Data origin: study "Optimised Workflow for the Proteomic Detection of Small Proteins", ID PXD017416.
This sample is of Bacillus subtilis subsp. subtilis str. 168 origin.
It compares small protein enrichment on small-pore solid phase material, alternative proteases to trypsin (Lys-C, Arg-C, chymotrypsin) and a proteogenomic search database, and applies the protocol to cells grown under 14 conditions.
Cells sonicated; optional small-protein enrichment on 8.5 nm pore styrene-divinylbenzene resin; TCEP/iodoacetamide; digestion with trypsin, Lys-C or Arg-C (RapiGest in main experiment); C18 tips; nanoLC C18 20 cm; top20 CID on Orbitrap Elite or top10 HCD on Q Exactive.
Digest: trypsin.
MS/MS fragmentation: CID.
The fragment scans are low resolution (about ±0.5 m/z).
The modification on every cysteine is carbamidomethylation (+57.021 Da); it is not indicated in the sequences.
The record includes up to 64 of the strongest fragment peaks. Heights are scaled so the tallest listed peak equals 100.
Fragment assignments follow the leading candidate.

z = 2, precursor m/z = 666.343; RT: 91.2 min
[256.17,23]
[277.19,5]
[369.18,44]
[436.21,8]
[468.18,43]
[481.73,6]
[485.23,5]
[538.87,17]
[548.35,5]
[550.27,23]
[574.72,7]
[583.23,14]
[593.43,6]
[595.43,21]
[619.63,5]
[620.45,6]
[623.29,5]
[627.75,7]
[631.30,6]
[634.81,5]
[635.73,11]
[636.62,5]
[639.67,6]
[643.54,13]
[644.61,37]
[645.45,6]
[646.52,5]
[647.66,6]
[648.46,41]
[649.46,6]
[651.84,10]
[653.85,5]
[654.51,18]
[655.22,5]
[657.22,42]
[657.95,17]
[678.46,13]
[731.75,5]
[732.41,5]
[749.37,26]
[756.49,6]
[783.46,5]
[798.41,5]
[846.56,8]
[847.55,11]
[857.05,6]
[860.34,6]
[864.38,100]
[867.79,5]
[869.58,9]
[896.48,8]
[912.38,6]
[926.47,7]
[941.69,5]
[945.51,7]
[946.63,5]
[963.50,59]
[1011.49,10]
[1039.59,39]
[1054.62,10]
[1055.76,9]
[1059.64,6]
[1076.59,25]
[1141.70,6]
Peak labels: 436.21 [y4] | 550.27 [y5] | 678.46 [y6] | 749.37 [y7] | 864.38 [y8] | 963.50 [y9] | 1076.59 [y10] | 538.87 [y10(2+)] | 595.43 [y11(2+)] | 256.17 [b2] | 369.18 [b3] | 468.18 [b4] | 583.23 [b5] | 654.51 [b6] | 896.48 [b8] | 1011.49 [b9] | 732.41 [y7-NH3] | 945.51 [y9-H2O] | 1059.64 [y10-NH3] | 657.22 [parent-H2O(2+)] | 946.63 [y9-H2O iso1]
Rank 1: [Carbamyl]-VIIVDAQNDSSK
Probability correct: 85%
Calculated mass: 1330.6729 Da
Share of listed intensity explained: 57%
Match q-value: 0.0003
Organism: Bacillus subtilis
Order taken from the database: S10-K12